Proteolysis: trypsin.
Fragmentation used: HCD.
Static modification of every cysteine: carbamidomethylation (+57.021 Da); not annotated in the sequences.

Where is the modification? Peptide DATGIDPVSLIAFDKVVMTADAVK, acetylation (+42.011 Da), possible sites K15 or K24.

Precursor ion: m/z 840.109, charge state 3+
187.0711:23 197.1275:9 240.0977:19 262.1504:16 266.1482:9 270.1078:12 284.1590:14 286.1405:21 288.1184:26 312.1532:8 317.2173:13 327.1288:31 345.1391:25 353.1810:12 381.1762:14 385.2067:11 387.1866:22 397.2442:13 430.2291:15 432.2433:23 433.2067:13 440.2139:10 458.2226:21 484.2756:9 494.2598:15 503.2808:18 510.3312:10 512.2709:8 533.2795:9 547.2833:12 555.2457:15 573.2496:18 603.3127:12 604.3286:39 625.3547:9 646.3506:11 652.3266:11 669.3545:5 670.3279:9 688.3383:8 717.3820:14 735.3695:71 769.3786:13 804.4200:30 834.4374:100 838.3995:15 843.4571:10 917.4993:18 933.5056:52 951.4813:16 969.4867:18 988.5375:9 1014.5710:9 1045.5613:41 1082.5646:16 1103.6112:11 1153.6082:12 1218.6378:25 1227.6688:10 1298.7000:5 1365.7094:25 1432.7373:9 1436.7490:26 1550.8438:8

Take y6 at 604.3286, y7 at 735.3695 and y9 at 933.5056: this evidence fits K15 and not K24. The peptide is DATGIDPVSLIAFDK[+42.0106]VVMTADAVK, with the modification on K15.

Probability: 0.90
Assigned peaks: y8 at 834.4374, y7 at 735.3695, y9 at 933.5056, y6 at 604.3286, b4-H2O at 327.1288, y13 at 1436.7490, b3 at 288.1184, y11 at 1218.6378, y12 at 1365.7094, b4 at 345.1391, y4 at 432.2433, b2 at 187.0711, internal-TGID at 387.1866, internal-DK[+42.0106] at 286.1405, b5 at 458.2226, b10 at 969.4867, y5 at 503.2808, b6 at 573.2496, b11 at 1082.5646, b10-H2O at 951.4813, b9-H2O at 838.3995, a5 at 430.2291, b6-H2O at 555.2457, internal-PVS at 284.1590, internal-PVSL at 397.2442, b8 at 769.3786, y3 at 317.2173, internal-FDK[+42.0106] at 433.2067, b3-H2O at 270.1078, b12 at 1153.6082, y10 at 1103.6112, internal-DK[+42.0106]V at 385.2067, b5-H2O at 440.2139, internal-PVSLI at 510.3312, internal-DK[+42.0106]VV at 484.2756, internal-PVS-H2O at 266.1482, internal-PV at 197.1275, internal-DPV at 312.1532